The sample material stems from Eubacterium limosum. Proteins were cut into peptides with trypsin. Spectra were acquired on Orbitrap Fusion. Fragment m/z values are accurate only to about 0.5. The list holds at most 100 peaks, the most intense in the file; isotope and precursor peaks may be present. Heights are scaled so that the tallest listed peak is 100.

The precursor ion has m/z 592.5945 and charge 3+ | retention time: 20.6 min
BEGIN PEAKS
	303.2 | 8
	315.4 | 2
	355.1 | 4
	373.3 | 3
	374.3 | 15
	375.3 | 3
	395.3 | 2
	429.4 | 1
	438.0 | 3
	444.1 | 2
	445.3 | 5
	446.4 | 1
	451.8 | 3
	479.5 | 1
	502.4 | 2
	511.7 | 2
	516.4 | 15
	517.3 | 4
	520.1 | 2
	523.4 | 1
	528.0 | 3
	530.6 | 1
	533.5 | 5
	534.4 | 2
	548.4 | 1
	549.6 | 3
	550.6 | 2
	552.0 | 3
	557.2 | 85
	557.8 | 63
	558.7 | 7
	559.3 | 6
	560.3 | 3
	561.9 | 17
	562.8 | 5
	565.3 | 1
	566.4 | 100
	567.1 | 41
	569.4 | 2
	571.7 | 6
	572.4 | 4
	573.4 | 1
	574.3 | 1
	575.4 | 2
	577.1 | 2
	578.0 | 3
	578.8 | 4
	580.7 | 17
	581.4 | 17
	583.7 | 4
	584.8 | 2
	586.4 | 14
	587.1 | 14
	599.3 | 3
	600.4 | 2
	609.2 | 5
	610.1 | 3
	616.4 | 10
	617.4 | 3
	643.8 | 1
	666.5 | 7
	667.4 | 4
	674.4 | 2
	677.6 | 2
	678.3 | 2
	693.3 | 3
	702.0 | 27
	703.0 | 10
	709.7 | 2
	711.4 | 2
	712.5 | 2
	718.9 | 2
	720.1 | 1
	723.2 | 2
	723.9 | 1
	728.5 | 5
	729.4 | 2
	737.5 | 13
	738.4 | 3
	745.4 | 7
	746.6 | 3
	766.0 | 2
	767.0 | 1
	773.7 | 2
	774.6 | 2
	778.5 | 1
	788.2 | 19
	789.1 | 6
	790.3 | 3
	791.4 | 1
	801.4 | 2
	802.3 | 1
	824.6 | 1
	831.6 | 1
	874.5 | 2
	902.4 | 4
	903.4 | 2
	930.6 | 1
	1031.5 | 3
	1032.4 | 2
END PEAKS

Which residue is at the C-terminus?
Arginine (R).

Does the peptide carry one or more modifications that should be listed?
Yes, as follows: oxidation on M1 and oxidation on M3.

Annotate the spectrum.
303.2 (y3); 373.3 (y8²⁺); 374.3 (y4); 375.3 (y4 13C); 445.3 (y5); 446.4 (y5 13C); 516.4 (b8²⁺); 552.0 (y11²⁺); 559.3 (y6); 560.3 (y6 13C); 580.7 (b9²⁺); 616.4 (y7); 617.4 (y7 13C); 666.5 (b11²⁺); 702.0 (b12²⁺); 737.5 (b13²⁺); 745.4 (y8); 746.6 (y8 13C); 766.0 (b14²⁺); 902.4 (b7); 903.4 (b7 13C); 1031.5 (b8); 1032.4 (b8 13C)

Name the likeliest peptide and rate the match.
M[Oxidation]EM[Oxidation]HIDIEEGNAAGAR [0.99]

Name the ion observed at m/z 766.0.
m/z 766.0 = b14²⁺; the first 14 residues (MEMHIDIEEGNAAG), charge 2+.

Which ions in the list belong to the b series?
b7, b8, b9, b11, b12, b13 and b14.

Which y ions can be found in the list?
y3, y4, y5, y6, y7, y8 and y11.

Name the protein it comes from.
Phosphate propanoyltransferase (B2M23_09570, A0A0U2MGY7), residues 167 to 182; it is shared, with other genes numbering 1.